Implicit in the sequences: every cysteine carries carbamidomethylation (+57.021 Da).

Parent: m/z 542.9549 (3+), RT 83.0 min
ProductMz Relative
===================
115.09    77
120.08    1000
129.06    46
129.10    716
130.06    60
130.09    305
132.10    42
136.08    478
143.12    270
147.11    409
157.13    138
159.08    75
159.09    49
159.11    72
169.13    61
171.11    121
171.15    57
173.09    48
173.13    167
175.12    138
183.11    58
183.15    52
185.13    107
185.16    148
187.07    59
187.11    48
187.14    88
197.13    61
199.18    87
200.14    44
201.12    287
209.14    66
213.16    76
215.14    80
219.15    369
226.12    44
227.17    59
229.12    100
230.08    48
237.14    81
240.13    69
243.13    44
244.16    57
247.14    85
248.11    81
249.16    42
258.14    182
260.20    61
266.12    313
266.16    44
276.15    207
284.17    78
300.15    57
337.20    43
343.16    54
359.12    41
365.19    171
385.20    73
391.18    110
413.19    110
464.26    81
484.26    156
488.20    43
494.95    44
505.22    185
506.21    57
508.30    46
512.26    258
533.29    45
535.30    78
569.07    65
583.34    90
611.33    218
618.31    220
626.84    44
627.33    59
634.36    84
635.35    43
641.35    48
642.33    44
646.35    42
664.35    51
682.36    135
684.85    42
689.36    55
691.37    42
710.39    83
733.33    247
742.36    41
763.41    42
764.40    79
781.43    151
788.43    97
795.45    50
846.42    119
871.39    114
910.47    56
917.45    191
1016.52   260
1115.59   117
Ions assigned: y(1) at 147.11 | y(2) at 276.15 | y(3) at 391.18 | y(4) at 505.22 | y(5) at 618.31 | y(6) at 733.33 | y(7) at 846.42 | y(8) at 917.45 | y(9) at 1016.52 | y(10) at 1115.59 | b(2) at 247.14 | b(5) at 512.26 | b(6) at 611.33 | b(7) at 710.39 | b(8) at 781.43 | y(1)-H2O at 129.10 | y(1)-NH3 at 130.09 | y(2)-H2O at 258.14 | y(2)-NH3²⁺ at 130.06 | y(4)-NH3 at 488.20 | b(8)-H2O at 763.41 | a(2) at 219.15 | a(5) at 484.26 | int(GA) at 129.06 | int(VA-CO) at 143.12 | int(AI-CO) at 157.13 | int(VA) at 171.11 | int(AI) at 185.13 | int(ID-CO) at 201.12 | int(HV-CO) at 209.14 | int(ID) at 229.12 | int(ND) at 230.08 | int(HV) at 237.14 | int(GAH) at 266.12 | int(AID) at 300.15 | int(DIN) at 343.16 | int(NDE) at 359.12 | int(GAHV) at 365.19 | int(FGAH) at 413.19 | immonium F at 120.08
Top hit: VFGAHVVAIDINDEK (secure)
Mods: none; Share of listed intensity explained: 64%; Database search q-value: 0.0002; Neutral mass: 1625.843 Da; Residues the ladder does not order: V1-F2, G3-H5

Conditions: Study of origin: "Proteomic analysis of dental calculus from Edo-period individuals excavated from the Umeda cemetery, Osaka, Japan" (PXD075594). Sample conditions: organism: Homo sapiens; material: dental calculus (archaeological). Proteolysis: trypsin. Precursors were fragmented using HCD; instrument: Q Exactive Plus.